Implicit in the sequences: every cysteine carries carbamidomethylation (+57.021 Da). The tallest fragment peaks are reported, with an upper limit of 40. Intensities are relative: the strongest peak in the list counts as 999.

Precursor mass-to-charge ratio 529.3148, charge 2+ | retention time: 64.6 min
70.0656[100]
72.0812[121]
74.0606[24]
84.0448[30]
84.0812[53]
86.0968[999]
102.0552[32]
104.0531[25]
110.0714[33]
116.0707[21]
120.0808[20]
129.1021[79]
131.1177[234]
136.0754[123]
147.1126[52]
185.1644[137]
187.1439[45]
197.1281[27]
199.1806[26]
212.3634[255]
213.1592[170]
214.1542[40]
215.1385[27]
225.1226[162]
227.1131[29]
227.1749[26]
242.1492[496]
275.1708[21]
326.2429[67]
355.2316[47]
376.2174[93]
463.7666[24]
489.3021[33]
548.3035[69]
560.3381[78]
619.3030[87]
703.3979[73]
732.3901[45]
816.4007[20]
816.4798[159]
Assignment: LQLE[Methyl]AITQK, probability 0.90
Chemical formula: C47H84N12O15 | Theoretical neutral mass: 1056.6179 Da | Precursor mass error: -2.7 ppm | Bonds covered: 7 of 8 | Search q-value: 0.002 | Protein match: Aldose reductase (CNAG_05521, J9VWX4) | Position in protein: 254-262 | Measured neutral mass: 1056.615 Da
Assignments:
70.0656[100] (?)
72.0812[121] (?)
74.0606[24] (immonium T)
84.0448[30] (immonium Q-NH3)
84.0812[53] (immonium K-NH3)
86.0968[999] (immonium L/I)
102.0552[32] (?)
104.0531[25] (?)
110.0714[33] (?)
116.0707[21] (?)
120.0808[20] (?)
129.1021[79] (y1-H2O)
131.1177[234] (?)
136.0754[123] (?)
147.1126[52] (y1)
185.1644[137] (?)
187.1439[45] (int(IT-CO))
197.1281[27] (int(IT-H2O))
199.1806[26] (?)
212.3634[255] (?)
213.1592[170] (?)
214.1542[40] (a2)
215.1385[27] (int(IT))
225.1226[162] (b2-NH3)
227.1131[29] (?)
227.1749[26] (?)
242.1492[496] (b2)
275.1708[21] (y2)
326.2429[67] (?)
355.2316[47] (b3)
376.2174[93] (y3)
463.7666[24] (y8-H2O++)
489.3021[33] (y4)
548.3035[69] (?)
560.3381[78] (y5)
619.3030[87] (?)
703.3979[73] (y6)
732.3901[45] (?)
816.4007[20] (?)
816.4798[159] (y7)

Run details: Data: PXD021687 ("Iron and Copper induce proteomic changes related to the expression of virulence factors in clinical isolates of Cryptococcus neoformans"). In terms of species, the sample is from Cryptococcus neoformans VNI. The proteins underwent trypsin digestion. Acquisition was done on Q Exactive HF.